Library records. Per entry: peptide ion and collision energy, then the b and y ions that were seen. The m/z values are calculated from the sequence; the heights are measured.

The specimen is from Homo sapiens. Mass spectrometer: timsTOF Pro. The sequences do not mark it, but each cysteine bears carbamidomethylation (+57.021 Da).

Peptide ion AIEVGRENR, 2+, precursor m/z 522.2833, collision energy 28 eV
• 289.162(50) y2
• 314.171(65) b3
• 413.239(47) b4
• 418.204(21) y3
• 470.261(45) b5
• 574.306(31) y4
• 626.362(62) b6
• 631.327(10) y5
• 730.395(53) y6
• 755.405(26) b7
• 869.448(100) b8

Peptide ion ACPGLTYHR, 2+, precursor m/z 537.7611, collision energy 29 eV
• 475.241(42) y3
• 576.289(95) y4
• 689.373(43) y5
• 746.394(14) y6
• 843.447(100) y7

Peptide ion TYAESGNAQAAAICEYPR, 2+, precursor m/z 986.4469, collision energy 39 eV
• 272.172(52) y2
• 336.155(16) b3
• 435.235(100) y3
• 465.198(72) b4
• 552.230(57) b5
• 564.278(29) y4
• 609.251(30) b6
• 723.294(88) b7
• 724.308(81) y5
• 794.332(52) b8
• 837.392(70) y6
• 908.429(61) y7
• 922.390(52) b9
• 979.467(75) y8
• 993.427(55) b10
• 1050.504(45) y9
• 1064.464(48) b11
• 1135.501(42) b12
• 1178.562(51) y10
• 1248.585(62) b13
• 1249.599(32) y11
• 1363.642(28) y12
• 1408.616(55) b14
• 1420.664(75) y13
• 1507.696(28) y14
• 1537.659(13) b15
• 1636.738(30) y15

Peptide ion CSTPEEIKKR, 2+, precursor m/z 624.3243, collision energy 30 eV
• 349.118(53) b3
• 431.309(23) y3
• 544.393(84) y4
• 575.213(100) b5
• 673.436(60) y5
• 817.340(56) b7
• 899.531(58) y7
• 1000.579(72) y8

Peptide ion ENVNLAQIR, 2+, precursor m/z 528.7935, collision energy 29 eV
• 244.093(17) b2
• 288.203(12) y2
• 343.161(12) b3
• 416.262(43) y3
• 487.299(57) y4
• 600.383(100) y5
• 714.426(41) y6
• 813.494(28) y7

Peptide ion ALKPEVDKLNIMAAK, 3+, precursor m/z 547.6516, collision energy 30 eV
• 289.187(49) y3
• 420.228(65) y4
• 444.770(65) y8^2
• 533.312(61) y5
• 539.319(53) b5
• 551.818(100) y10^2
• 554.822(49) b10^2
• 611.364(10) b11^2
• 616.339(39) y11^2
• 647.354(80) y6
• 664.866(93) y12^2
• 712.403(36) b13^2
• 728.913(62) y13^2
• 760.439(61) y7
• 881.509(80) b8
• 888.534(40) y8
• 1003.560(24) y9
• 1102.629(67) y10
• 1108.636(10) b10
• 1231.672(36) y11

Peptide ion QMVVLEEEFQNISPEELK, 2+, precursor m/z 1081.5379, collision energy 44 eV
• 260.197(54) y2
• 359.175(40) b3
• 458.243(29) b4
• 615.335(100) y5
• 702.367(94) y6
• 815.451(7) y7
• 929.494(19) y8
• 958.455(23) b8
• 1057.552(60) y9
• 1105.523(20) b9
• 1204.621(27) y10
• 1233.582(7) b10
• 1333.663(30) y11
• 1460.709(9) b12
• 1462.706(39) y12
• 1547.741(8) b13
• 1591.749(9) y13

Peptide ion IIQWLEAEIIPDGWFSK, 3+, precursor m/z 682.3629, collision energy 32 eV
• 355.234(13) b3
• 381.213(85) y3
• 418.701(100) y7^2
• 567.293(40) y4
• 624.314(46) y5
• 654.397(29) b5
• 783.440(77) b6
• 836.394(100) y7
• 854.477(91) b7
• 949.478(50) y8
• 983.520(11) b8
• 1062.562(34) y9
• 1096.604(22) b9

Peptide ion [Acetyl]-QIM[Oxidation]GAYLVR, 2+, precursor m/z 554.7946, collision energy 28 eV
• 431.196(39) b3
• 488.217(48) b4
• 550.335(79) y4
• 559.254(100) b5
• 621.372(10) y5
• 678.393(39) y6
• 825.429(63) y7
• 835.402(67) b7

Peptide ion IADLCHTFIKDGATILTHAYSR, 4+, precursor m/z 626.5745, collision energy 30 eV
• 424.225(39) y7^2
• 480.767(40) y8^2
• 496.251(48) y4
• 633.310(18) y5
• 652.833(9) y12^2
• 716.881(49) y13^2
• 846.957(100) y15^2
• 847.442(46) y7
• 960.526(18) y8
• 1061.574(20) y9

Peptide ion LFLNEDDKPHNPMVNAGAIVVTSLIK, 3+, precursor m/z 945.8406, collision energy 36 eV
• 561.361(54) y5
• 776.367(26) b13^2
• 813.966(75) y16^2
• 825.901(100) b14^2
• 918.441(64) b16^2
• 943.619(33) y9
• 1039.012(38) b19^2
• 1185.720(62) y12
• 1188.604(30) b22^2
• 1288.181(32) y24^2
• 1288.662(48) b24^2
• 1323.633(32) b11
• 1345.205(13) b25^2
• 1551.726(32) b13

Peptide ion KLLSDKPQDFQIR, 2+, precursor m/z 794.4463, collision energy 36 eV
• 355.270(59) b3
• 416.262(78) y3
• 442.302(45) b4
• 557.329(53) b5
• 563.330(47) y4
• 678.357(24) y5
• 685.424(100) b6
• 903.468(41) y7
• 1025.563(48) b9
• 1031.563(39) y8
• 1146.590(24) y9
• 1233.622(36) y10
• 1346.706(81) y11
• 1413.774(59) b12

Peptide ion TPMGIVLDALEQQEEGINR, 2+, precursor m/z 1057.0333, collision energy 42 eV
• 289.162(46) y2
• 330.148(14) b3
• 387.170(17) b4
• 402.246(70) y3
• 459.267(93) y4
• 500.254(62) b5
• 588.310(14) y5
• 599.322(100) b6
• 712.406(71) b7
• 717.353(19) y6
• 827.433(16) b8
• 845.411(74) y7
• 898.470(57) b9
• 973.470(13) y8
• 1011.554(33) b10
• 1102.512(13) y9
• 1140.597(35) b11
• 1215.596(85) y10
• 1396.714(13) b13
• 1401.661(26) y12
• 1514.745(32) y13
• 1525.757(46) b14
• 1613.813(67) y14

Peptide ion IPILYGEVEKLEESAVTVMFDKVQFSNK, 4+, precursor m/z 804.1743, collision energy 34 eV
• 425.743(100) y7^2
• 437.312(23) b4
• 483.256(64) y8^2
• 556.790(67) y9^2
• 571.826(31) b10^2
• 600.376(42) b5
• 623.315(58) y5
• 657.397(10) b6
• 671.845(60) y11^2
• 722.383(53) y6
• 786.440(86) b7
• 807.421(23) y14^2
• 850.937(64) y15^2
• 885.508(10) b8
• 915.459(41) y16^2
• 965.505(12) y8
• 979.980(34) y17^2
• 1036.522(45) y18^2
• 1112.573(40) y9
• 1165.091(78) y20^2
• 1243.614(12) y10
• 1255.730(23) b11
• 1443.730(20) y12
• 1445.731(69) y25^2